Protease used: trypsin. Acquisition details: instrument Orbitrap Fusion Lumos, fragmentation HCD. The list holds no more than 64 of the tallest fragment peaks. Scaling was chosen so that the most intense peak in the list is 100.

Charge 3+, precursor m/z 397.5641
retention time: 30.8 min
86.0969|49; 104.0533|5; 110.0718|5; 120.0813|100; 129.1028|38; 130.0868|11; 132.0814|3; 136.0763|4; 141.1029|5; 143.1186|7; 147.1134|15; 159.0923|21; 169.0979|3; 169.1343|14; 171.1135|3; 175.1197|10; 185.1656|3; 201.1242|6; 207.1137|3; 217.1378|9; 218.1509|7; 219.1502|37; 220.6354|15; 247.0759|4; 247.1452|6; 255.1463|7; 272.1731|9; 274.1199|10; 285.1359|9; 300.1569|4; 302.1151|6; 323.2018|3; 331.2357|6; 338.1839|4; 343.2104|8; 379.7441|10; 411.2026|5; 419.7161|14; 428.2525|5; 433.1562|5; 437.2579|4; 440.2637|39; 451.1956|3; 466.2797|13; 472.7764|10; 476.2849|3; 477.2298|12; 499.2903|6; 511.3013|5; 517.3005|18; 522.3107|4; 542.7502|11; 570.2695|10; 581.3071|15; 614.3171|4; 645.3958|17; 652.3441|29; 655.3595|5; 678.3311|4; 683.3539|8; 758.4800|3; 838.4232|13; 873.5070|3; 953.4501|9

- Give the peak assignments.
  86.0969: immonium L/I
120.0813: immonium F
129.1028: y1-H2O
130.0868: y1-NH3
143.1186: internal-VA-CO
147.1134: y1
171.1135: internal-VA
201.1242: y2-NH3
218.1509: y2
219.1502: a2
247.1452: b2
300.1569: internal-ADI
323.2018: y6^2
331.2357: y3
379.7441: y7^2
428.2525: y4-H2O
437.2579: y8^2
472.7764: y9^2
499.2903: y5-H2O
517.3005: y5
522.3107: y10^2
645.3958: y6
758.4800: y7
873.5070: y8

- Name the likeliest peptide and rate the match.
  {"FVADIKADLAK": "secure"}
Further peaks fit a co-eluting peptide: FHLDGIAPAPR [z=3] - y1 175.1197, y2 272.1731, b2 285.1359, y3 343.2104, y4 440.2637, y5 511.3013, b5 570.2695, b6 683.3539